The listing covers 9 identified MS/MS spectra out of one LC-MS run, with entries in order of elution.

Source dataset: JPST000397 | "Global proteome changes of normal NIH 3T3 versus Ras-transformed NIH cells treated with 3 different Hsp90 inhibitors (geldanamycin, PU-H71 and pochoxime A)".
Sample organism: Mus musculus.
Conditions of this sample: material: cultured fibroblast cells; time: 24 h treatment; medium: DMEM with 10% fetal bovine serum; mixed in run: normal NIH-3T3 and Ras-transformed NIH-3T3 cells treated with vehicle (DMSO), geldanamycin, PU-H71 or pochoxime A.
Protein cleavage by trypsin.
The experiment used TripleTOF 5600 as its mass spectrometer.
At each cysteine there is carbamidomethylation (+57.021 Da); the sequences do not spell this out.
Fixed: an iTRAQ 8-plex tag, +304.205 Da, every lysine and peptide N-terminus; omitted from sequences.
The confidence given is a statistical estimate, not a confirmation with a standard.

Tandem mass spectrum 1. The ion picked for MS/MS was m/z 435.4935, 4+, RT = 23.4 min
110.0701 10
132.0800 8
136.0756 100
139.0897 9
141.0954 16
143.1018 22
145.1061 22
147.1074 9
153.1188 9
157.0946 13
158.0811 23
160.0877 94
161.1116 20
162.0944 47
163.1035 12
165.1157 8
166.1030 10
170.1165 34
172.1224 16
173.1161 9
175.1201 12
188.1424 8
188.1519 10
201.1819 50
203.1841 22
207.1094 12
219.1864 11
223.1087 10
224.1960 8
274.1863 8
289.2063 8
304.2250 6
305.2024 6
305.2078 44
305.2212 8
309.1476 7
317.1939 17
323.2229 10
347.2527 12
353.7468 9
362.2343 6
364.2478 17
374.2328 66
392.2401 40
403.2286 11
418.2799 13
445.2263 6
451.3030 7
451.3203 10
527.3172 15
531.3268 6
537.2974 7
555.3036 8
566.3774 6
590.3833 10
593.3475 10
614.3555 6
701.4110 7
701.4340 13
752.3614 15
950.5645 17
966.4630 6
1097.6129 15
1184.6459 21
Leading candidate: SYSFDEVRK
Confidence: near certain, 98%
Monoisotopic mass: 1737.9511 Da; Bonds covered: 6 of 8
Labelled peaks:
110.0701 10 unassigned
132.0800 8 unassigned
136.0756 100 Imm-Y
139.0897 9 unassigned
141.0954 16 unassigned
143.1018 22 unassigned
145.1061 22 unassigned
147.1074 9 unassigned
153.1188 9 unassigned
157.0946 13 unassigned
158.0811 23 unassigned
160.0877 94 unassigned
161.1116 20 unassigned
162.0944 47 unassigned
163.1035 12 unassigned
165.1157 8 unassigned
166.1030 10 unassigned
170.1165 34 unassigned
172.1224 16 unassigned
173.1161 9 unassigned
175.1201 12 unassigned
188.1424 8 unassigned
188.1519 10 unassigned
201.1819 50 unassigned
203.1841 22 unassigned
207.1094 12 unassigned
219.1864 11 unassigned
223.1087 10 unassigned
224.1960 8 unassigned
274.1863 8 unassigned
289.2063 8 unassigned
304.2250 6 unassigned
305.2024 6 unassigned
305.2078 44 cleaved tag
305.2212 8 unassigned
309.1476 7 unassigned
317.1939 17 unassigned
323.2229 10 unassigned
347.2527 12 unassigned
353.7468 9 y3++
362.2343 6 unassigned
364.2478 17 a1
374.2328 66 unassigned
392.2401 40 b1
403.2286 11 unassigned
418.2799 13 unassigned
445.2263 6 unassigned
451.3030 7 unassigned
451.3203 10 y1
527.3172 15 a2
531.3268 6 unassigned
537.2974 7 b2-H2O
555.3036 8 b2
566.3774 6 unassigned
590.3833 10 y2-NH3
593.3475 10 unassigned
614.3555 6 unassigned
701.4110 7 unassigned
701.4340 13 unassigned
752.3614 15 unassigned
950.5645 17 y5
966.4630 6 unassigned
1097.6129 15 y6
1184.6459 21 y7

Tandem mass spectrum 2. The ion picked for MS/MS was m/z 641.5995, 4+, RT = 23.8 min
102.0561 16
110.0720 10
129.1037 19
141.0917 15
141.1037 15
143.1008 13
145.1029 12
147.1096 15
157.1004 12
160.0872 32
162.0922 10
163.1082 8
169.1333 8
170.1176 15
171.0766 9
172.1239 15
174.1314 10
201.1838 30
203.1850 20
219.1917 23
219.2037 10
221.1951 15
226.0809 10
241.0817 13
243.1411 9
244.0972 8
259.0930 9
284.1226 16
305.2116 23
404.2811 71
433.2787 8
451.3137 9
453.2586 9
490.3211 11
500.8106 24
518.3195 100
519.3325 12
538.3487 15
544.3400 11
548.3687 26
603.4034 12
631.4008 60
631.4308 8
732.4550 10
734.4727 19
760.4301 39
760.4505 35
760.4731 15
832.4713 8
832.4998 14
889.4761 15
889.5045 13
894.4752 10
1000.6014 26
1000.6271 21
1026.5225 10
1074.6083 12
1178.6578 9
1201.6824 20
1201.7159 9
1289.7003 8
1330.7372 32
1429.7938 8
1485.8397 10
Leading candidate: VNLEESTGVENSPAGARPK
Confidence: near certain, 99%
Monoisotopic mass: 2562.3863 Da; Bonds covered: 12 of 18
Labelled peaks:
102.0561 16 Imm-E
110.0720 10 unassigned
129.1037 19 unassigned
141.0917 15 unassigned
141.1037 15 unassigned
143.1008 13 unassigned
145.1029 12 unassigned
147.1096 15 unassigned
157.1004 12 unassigned
160.0872 32 unassigned
162.0922 10 unassigned
163.1082 8 unassigned
169.1333 8 unassigned
170.1176 15 unassigned
171.0766 9 unassigned
172.1239 15 unassigned
174.1314 10 unassigned
201.1838 30 unassigned
203.1850 20 unassigned
219.1917 23 unassigned
219.2037 10 unassigned
221.1951 15 unassigned
226.0809 10 unassigned
241.0817 13 unassigned
243.1411 9 unassigned
244.0972 8 unassigned
259.0930 9 unassigned
284.1226 16 unassigned
305.2116 23 cleaved tag
404.2811 71 b1
433.2787 8 unassigned
451.3137 9 y1
453.2586 9 int. PAGAR
490.3211 11 a2
500.8106 24 y7++
518.3195 100 b2
519.3325 12 unassigned
538.3487 15 unassigned
544.3400 11 y8++
548.3687 26 y2
603.4034 12 a3
631.4008 60 b3
631.4308 8 unassigned
732.4550 10 a4
734.4727 19 unassigned
760.4301 39 unassigned
760.4505 35 b4
760.4731 15 unassigned
832.4713 8 unassigned
832.4998 14 unassigned
889.4761 15 unassigned
889.5045 13 b5
894.4752 10 unassigned
1000.6014 26 unassigned
1000.6271 21 y7
1026.5225 10 unassigned
1074.6083 12 unassigned
1178.6578 9 unassigned
1201.6824 20 y9
1201.7159 9 unassigned
1289.7003 8 unassigned
1330.7372 32 y10
1429.7938 8 y11
1485.8397 10 unassigned

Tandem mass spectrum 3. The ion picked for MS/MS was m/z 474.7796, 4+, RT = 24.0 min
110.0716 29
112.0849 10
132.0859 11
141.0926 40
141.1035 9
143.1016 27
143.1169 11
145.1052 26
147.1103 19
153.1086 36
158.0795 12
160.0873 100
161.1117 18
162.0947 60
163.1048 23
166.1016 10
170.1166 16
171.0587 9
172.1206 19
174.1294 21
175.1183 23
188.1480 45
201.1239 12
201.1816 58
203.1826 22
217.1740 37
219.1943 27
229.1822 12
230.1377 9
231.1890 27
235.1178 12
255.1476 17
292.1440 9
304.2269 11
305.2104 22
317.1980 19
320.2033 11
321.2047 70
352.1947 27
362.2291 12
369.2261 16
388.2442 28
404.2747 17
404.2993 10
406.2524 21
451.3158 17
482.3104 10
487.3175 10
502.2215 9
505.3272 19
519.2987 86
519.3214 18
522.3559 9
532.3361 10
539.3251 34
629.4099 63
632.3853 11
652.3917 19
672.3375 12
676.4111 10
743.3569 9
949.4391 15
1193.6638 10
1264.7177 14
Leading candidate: VDLAVTRDEAAK
Confidence: very likely, 90%
Monoisotopic mass: 1895.0937 Da; Bonds covered: 6 of 11
Labelled peaks:
110.0716 29 unassigned
112.0849 10 Imm-R-NH3
132.0859 11 unassigned
141.0926 40 unassigned
141.1035 9 unassigned
143.1016 27 unassigned
143.1169 11 unassigned
145.1052 26 unassigned
147.1103 19 unassigned
153.1086 36 unassigned
158.0795 12 unassigned
160.0873 100 unassigned
161.1117 18 unassigned
162.0947 60 unassigned
163.1048 23 unassigned
166.1016 10 unassigned
170.1166 16 unassigned
171.0587 9 unassigned
172.1206 19 unassigned
174.1294 21 unassigned
175.1183 23 unassigned
188.1480 45 unassigned
201.1239 12 unassigned
201.1816 58 unassigned
203.1826 22 unassigned
217.1740 37 unassigned
219.1943 27 unassigned
229.1822 12 unassigned
230.1377 9 unassigned
231.1890 27 unassigned
235.1178 12 unassigned
255.1476 17 unassigned
292.1440 9 unassigned
304.2269 11 unassigned
305.2104 22 cleaved tag
317.1980 19 unassigned
320.2033 11 unassigned
321.2047 70 unassigned
352.1947 27 unassigned
362.2291 12 unassigned
369.2261 16 unassigned
388.2442 28 unassigned
404.2747 17 b1
404.2993 10 unassigned
406.2524 21 unassigned
451.3158 17 y1
482.3104 10 unassigned
487.3175 10 unassigned
502.2215 9 unassigned
505.3272 19 y2-NH3
519.2987 86 b2
519.3214 18 unassigned
522.3559 9 y2
532.3361 10 unassigned
539.3251 34 unassigned
629.4099 63 unassigned
632.3853 11 b3
652.3917 19 unassigned
672.3375 12 unassigned
676.4111 10 unassigned
743.3569 9 unassigned
949.4391 15 unassigned
1193.6638 10 y8
1264.7177 14 y9

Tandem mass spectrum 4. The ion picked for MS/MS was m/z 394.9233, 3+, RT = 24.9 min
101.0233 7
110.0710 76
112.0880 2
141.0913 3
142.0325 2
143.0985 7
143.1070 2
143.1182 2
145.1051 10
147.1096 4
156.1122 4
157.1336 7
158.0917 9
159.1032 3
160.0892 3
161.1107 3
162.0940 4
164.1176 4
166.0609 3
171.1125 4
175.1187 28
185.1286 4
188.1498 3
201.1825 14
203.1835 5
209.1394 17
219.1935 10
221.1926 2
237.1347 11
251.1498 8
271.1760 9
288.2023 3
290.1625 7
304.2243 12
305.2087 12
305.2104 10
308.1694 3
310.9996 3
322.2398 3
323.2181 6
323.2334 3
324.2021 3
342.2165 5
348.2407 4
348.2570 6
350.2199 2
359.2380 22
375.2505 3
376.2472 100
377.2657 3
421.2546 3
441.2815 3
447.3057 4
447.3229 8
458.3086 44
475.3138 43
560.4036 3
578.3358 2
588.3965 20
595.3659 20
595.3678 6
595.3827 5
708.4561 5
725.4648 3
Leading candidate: AVLHVALR
Confidence: near certain, 99%
Monoisotopic mass: 1181.7551 Da; Bonds covered: 7 of 7
Labelled peaks:
101.0233 7 unassigned
110.0710 76 Imm-H
112.0880 2 Imm-R-NH3
141.0913 3 unassigned
142.0325 2 unassigned
143.0985 7 unassigned
143.1070 2 unassigned
143.1182 2 int. VA-CO
145.1051 10 unassigned
147.1096 4 unassigned
156.1122 4 unassigned
157.1336 7 int. AL-CO
158.0917 9 y1-NH3
159.1032 3 unassigned
160.0892 3 unassigned
161.1107 3 unassigned
162.0940 4 unassigned
164.1176 4 unassigned
166.0609 3 unassigned
171.1125 4 int. VA
175.1187 28 y1
185.1286 4 int. AL
188.1498 3 unassigned
201.1825 14 unassigned
203.1835 5 unassigned
209.1394 17 int. HV-CO
219.1935 10 unassigned
221.1926 2 unassigned
237.1347 11 int. HV
251.1498 8 int. LH
271.1760 9 y2-NH3
288.2023 3 y2
290.1625 7 unassigned
304.2243 12 unassigned
305.2087 12 unassigned
305.2104 10 cleaved tag
308.1694 3 int. HVA
310.9996 3 unassigned
322.2398 3 unassigned
323.2181 6 unassigned
323.2334 3 unassigned
324.2021 3 unassigned
342.2165 5 y3-NH3
348.2407 4 unassigned
348.2570 6 a1
350.2199 2 int. VLH
359.2380 22 y3
375.2505 3 unassigned
376.2472 100 b1
377.2657 3 unassigned
421.2546 3 int. LHVA
441.2815 3 y4-NH3
447.3057 4 unassigned
447.3229 8 a2
458.3086 44 y4
475.3138 43 b2
560.4036 3 a3
578.3358 2 y5-NH3
588.3965 20 b3
595.3659 20 unassigned
595.3678 6 y5
595.3827 5 unassigned
708.4561 5 y6
725.4648 3 b4

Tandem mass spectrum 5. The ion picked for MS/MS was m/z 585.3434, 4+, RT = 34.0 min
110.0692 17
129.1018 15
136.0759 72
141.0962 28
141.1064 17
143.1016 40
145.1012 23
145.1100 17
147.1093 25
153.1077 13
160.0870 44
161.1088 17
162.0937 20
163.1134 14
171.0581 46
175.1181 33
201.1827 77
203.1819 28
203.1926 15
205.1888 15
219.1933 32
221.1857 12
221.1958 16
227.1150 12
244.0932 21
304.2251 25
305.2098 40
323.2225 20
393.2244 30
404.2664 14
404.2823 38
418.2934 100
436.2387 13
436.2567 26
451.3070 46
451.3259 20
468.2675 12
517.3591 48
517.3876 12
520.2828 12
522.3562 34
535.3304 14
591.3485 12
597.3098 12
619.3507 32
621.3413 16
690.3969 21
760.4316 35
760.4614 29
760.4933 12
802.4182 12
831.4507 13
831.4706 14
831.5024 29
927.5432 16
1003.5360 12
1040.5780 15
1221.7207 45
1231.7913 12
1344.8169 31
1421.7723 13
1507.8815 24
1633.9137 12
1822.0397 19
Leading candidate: LVQDAYLSRPGQALAK
Confidence: very likely, 90%
Monoisotopic mass: 2337.3630 Da; Bonds covered: 7 of 15
Labelled peaks:
110.0692 17 unassigned
129.1018 15 unassigned
136.0759 72 Imm-Y
141.0962 28 unassigned
141.1064 17 unassigned
143.1016 40 unassigned
145.1012 23 unassigned
145.1100 17 unassigned
147.1093 25 unassigned
153.1077 13 unassigned
160.0870 44 unassigned
161.1088 17 unassigned
162.0937 20 unassigned
163.1134 14 unassigned
171.0581 46 unassigned
175.1181 33 unassigned
201.1827 77 unassigned
203.1819 28 unassigned
203.1926 15 unassigned
205.1888 15 unassigned
219.1933 32 unassigned
221.1857 12 unassigned
221.1958 16 unassigned
227.1150 12 unassigned
244.0932 21 unassigned
304.2251 25 unassigned
305.2098 40 unassigned
323.2225 20 unassigned
393.2244 30 unassigned
404.2664 14 unassigned
404.2823 38 unassigned
418.2934 100 b1
436.2387 13 unassigned
436.2567 26 unassigned
451.3070 46 unassigned
451.3259 20 y1
468.2675 12 unassigned
517.3591 48 b2
517.3876 12 unassigned
520.2828 12 unassigned
522.3562 34 y2
535.3304 14 unassigned
591.3485 12 unassigned
597.3098 12 unassigned
619.3507 32 unassigned
621.3413 16 unassigned
690.3969 21 unassigned
760.4316 35 unassigned
760.4614 29 b4
760.4933 12 unassigned
802.4182 12 unassigned
831.4507 13 unassigned
831.4706 14 unassigned
831.5024 29 b5
927.5432 16 unassigned
1003.5360 12 unassigned
1040.5780 15 unassigned
1221.7207 45 unassigned
1231.7913 12 unassigned
1344.8169 31 y10
1421.7723 13 unassigned
1507.8815 24 y11
1633.9137 12 unassigned
1822.0397 19 y14

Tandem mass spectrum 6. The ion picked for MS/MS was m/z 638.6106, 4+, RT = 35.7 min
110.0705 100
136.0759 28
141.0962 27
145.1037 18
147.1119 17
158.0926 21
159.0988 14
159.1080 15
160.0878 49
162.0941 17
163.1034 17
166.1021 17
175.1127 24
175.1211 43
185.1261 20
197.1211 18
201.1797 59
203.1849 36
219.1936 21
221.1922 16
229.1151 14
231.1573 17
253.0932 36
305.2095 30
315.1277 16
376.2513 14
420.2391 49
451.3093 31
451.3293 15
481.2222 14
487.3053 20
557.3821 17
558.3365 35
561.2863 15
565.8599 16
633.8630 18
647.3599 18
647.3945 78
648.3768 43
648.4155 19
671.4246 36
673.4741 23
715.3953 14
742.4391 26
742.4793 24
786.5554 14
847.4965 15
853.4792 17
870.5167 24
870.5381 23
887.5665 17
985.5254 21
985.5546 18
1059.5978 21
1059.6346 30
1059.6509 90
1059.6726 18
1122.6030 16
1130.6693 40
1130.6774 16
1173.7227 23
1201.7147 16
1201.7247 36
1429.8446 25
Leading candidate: RIVITGDAALDHDQALAQAIR
Confidence: near certain, 99%
Monoisotopic mass: 2550.4185 Da; Bonds covered: 13 of 20
Labelled peaks:
110.0705 100 Imm-H
136.0759 28 unassigned
141.0962 27 unassigned
145.1037 18 unassigned
147.1119 17 unassigned
158.0926 21 y1-NH3
159.0988 14 unassigned
159.1080 15 unassigned
160.0878 49 unassigned
162.0941 17 unassigned
163.1034 17 unassigned
166.1021 17 unassigned
175.1127 24 unassigned
175.1211 43 y1
185.1261 20 unassigned
197.1211 18 unassigned
201.1797 59 unassigned
203.1849 36 unassigned
219.1936 21 unassigned
221.1922 16 unassigned
229.1151 14 unassigned
231.1573 17 b1++
253.0932 36 unassigned
305.2095 30 unassigned
315.1277 16 unassigned
376.2513 14 unassigned
420.2391 49 unassigned
451.3093 31 unassigned
451.3293 15 unassigned
481.2222 14 unassigned
487.3053 20 y4
557.3821 17 b2-NH3
558.3365 35 y5
561.2863 15 unassigned
565.8599 16 unassigned
633.8630 18 unassigned
647.3599 18 unassigned
647.3945 78 unassigned
648.3768 43 unassigned
648.4155 19 unassigned
671.4246 36 y6
673.4741 23 b3
715.3953 14 unassigned
742.4391 26 unassigned
742.4793 24 unassigned
786.5554 14 b4
847.4965 15 unassigned
853.4792 17 y8-NH3
870.5167 24 y8
870.5381 23 unassigned
887.5665 17 unassigned
985.5254 21 unassigned
985.5546 18 y9
1059.5978 21 unassigned
1059.6346 30 unassigned
1059.6509 90 b7
1059.6726 18 unassigned
1122.6030 16 y10
1130.6693 40 unassigned
1130.6774 16 b8
1173.7227 23 unassigned
1201.7147 16 unassigned
1201.7247 36 b9
1429.8446 25 b11

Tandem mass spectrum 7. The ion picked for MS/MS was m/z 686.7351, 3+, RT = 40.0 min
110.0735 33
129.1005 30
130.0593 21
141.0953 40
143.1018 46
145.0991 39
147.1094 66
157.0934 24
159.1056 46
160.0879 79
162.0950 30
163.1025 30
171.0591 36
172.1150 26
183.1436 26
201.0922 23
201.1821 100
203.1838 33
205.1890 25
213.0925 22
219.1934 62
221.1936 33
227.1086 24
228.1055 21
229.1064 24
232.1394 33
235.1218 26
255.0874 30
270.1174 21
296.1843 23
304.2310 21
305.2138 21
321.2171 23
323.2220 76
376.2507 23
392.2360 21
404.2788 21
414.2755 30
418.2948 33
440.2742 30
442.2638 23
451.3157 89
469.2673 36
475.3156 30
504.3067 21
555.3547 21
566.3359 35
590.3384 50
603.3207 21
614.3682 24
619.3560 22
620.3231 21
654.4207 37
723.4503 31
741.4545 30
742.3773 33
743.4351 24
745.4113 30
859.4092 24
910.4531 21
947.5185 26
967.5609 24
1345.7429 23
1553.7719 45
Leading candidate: HLVSPEALDLLDK
Confidence: near certain, 99%
Monoisotopic mass: 2057.1982 Da; Bonds covered: 7 of 12
Labelled peaks:
110.0735 33 Imm-H
129.1005 30 unassigned
130.0593 21 unassigned
141.0953 40 unassigned
143.1018 46 unassigned
145.0991 39 unassigned
147.1094 66 unassigned
157.0934 24 unassigned
159.1056 46 unassigned
160.0879 79 unassigned
162.0950 30 unassigned
163.1025 30 unassigned
171.0591 36 unassigned
172.1150 26 unassigned
183.1436 26 unassigned
201.0922 23 unassigned
201.1821 100 unassigned
203.1838 33 unassigned
205.1890 25 unassigned
213.0925 22 unassigned
219.1934 62 unassigned
221.1936 33 unassigned
227.1086 24 unassigned
228.1055 21 unassigned
229.1064 24 unassigned
232.1394 33 unassigned
235.1218 26 unassigned
255.0874 30 unassigned
270.1174 21 unassigned
296.1843 23 unassigned
304.2310 21 unassigned
305.2138 21 cleaved tag
321.2171 23 unassigned
323.2220 76 unassigned
376.2507 23 unassigned
392.2360 21 unassigned
404.2788 21 unassigned
414.2755 30 a1
418.2948 33 unassigned
440.2742 30 unassigned
442.2638 23 b1
451.3157 89 y1
469.2673 36 unassigned
475.3156 30 unassigned
504.3067 21 unassigned
555.3547 21 b2
566.3359 35 y2
590.3384 50 unassigned
603.3207 21 unassigned
614.3682 24 unassigned
619.3560 22 unassigned
620.3231 21 unassigned
654.4207 37 b3
723.4503 31 b4-H2O
741.4545 30 b4
742.3773 33 unassigned
743.4351 24 y11-H2O++
745.4113 30 unassigned
859.4092 24 unassigned
910.4531 21 unassigned
947.5185 26 unassigned
967.5609 24 b6
1345.7429 23 unassigned
1553.7719 45 unassigned

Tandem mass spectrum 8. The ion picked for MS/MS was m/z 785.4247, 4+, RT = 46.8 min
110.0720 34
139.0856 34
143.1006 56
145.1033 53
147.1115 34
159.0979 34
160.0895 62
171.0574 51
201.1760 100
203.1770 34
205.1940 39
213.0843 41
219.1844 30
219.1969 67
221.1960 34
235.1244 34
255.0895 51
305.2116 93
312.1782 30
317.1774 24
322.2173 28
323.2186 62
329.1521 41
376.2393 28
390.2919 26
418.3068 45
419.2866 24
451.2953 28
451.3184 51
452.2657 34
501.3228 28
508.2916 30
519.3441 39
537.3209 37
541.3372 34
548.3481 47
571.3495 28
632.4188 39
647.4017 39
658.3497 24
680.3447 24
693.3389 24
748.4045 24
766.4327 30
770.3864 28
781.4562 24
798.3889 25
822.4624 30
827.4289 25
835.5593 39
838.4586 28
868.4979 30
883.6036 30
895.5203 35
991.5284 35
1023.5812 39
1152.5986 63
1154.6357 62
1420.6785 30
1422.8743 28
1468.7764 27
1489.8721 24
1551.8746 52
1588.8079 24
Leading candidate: LTIFDEEVDPDAGLFSSDKK
Confidence: very likely, 90%
Monoisotopic mass: 3137.6900 Da; Bonds covered: 8 of 19
Labelled peaks:
110.0720 34 unassigned
139.0856 34 unassigned
143.1006 56 unassigned
145.1033 53 unassigned
147.1115 34 unassigned
159.0979 34 unassigned
160.0895 62 unassigned
171.0574 51 unassigned
201.1760 100 unassigned
203.1770 34 unassigned
205.1940 39 unassigned
213.0843 41 unassigned
219.1844 30 unassigned
219.1969 67 unassigned
221.1960 34 unassigned
235.1244 34 unassigned
255.0895 51 unassigned
305.2116 93 cleaved tag
312.1782 30 unassigned
317.1774 24 unassigned
322.2173 28 unassigned
323.2186 62 unassigned
329.1521 41 unassigned
376.2393 28 unassigned
390.2919 26 a1
418.3068 45 unassigned
419.2866 24 unassigned
451.2953 28 unassigned
451.3184 51 y1
452.2657 34 unassigned
501.3228 28 b2-H2O
508.2916 30 unassigned
519.3441 39 b2
537.3209 37 unassigned
541.3372 34 unassigned
548.3481 47 unassigned
571.3495 28 unassigned
632.4188 39 b3
647.4017 39 unassigned
658.3497 24 unassigned
680.3447 24 unassigned
693.3389 24 unassigned
748.4045 24 unassigned
766.4327 30 unassigned
770.3864 28 unassigned
781.4562 24 unassigned
798.3889 25 unassigned
822.4624 30 unassigned
827.4289 25 unassigned
835.5593 39 unassigned
838.4586 28 y10++
868.4979 30 unassigned
883.6036 30 y2
895.5203 35 unassigned
991.5284 35 unassigned
1023.5812 39 b6
1152.5986 63 b7
1154.6357 62 unassigned
1420.6785 30 unassigned
1422.8743 28 unassigned
1468.7764 27 unassigned
1489.8721 24 y8
1551.8746 52 unassigned
1588.8079 24 unassigned

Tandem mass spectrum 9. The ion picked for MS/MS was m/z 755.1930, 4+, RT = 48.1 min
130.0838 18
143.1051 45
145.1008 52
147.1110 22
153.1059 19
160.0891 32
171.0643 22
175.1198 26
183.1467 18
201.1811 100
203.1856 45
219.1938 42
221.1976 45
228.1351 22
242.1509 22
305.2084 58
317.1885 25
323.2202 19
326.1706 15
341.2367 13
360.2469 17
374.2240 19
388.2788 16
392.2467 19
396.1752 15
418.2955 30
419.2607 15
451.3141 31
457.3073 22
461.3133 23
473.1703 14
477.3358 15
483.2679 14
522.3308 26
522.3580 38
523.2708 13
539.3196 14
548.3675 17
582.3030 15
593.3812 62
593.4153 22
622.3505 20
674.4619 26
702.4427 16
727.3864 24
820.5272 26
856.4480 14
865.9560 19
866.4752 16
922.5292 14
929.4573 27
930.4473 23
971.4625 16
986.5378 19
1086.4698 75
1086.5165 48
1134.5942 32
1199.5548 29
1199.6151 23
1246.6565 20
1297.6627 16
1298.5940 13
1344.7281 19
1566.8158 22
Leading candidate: SFTSEDDLVKLQILNLAAK
Confidence: near certain, 99%
Monoisotopic mass: 3016.7577 Da; Bonds covered: 13 of 18
Labelled peaks:
130.0838 18 unassigned
143.1051 45 unassigned
145.1008 52 unassigned
147.1110 22 unassigned
153.1059 19 unassigned
160.0891 32 unassigned
171.0643 22 unassigned
175.1198 26 unassigned
183.1467 18 unassigned
201.1811 100 unassigned
203.1856 45 unassigned
219.1938 42 unassigned
221.1976 45 unassigned
228.1351 22 unassigned
242.1509 22 unassigned
305.2084 58 unassigned
317.1885 25 unassigned
323.2202 19 unassigned
326.1706 15 unassigned
341.2367 13 unassigned
360.2469 17 unassigned
374.2240 19 unassigned
388.2788 16 unassigned
392.2467 19 b1
396.1752 15 unassigned
418.2955 30 unassigned
419.2607 15 unassigned
451.3141 31 y1
457.3073 22 unassigned
461.3133 23 unassigned
473.1703 14 unassigned
477.3358 15 unassigned
483.2679 14 unassigned
522.3308 26 unassigned
522.3580 38 y2
523.2708 13 unassigned
539.3196 14 b2
548.3675 17 unassigned
582.3030 15 unassigned
593.3812 62 y3
593.4153 22 unassigned
622.3505 20 b3-H2O
674.4619 26 unassigned
702.4427 16 unassigned
727.3864 24 b4
820.5272 26 y5
856.4480 14 b5
865.9560 19 unassigned
866.4752 16 unassigned
922.5292 14 b11++
929.4573 27 unassigned
930.4473 23 unassigned
971.4625 16 b6
986.5378 19 b12++
1086.4698 75 b7
1086.5165 48 unassigned
1134.5942 32 unassigned
1199.5548 29 b8
1199.6151 23 unassigned
1246.6565 20 unassigned
1297.6627 16 unassigned
1298.5940 13 unassigned
1344.7281 19 unassigned
1566.8158 22 unassigned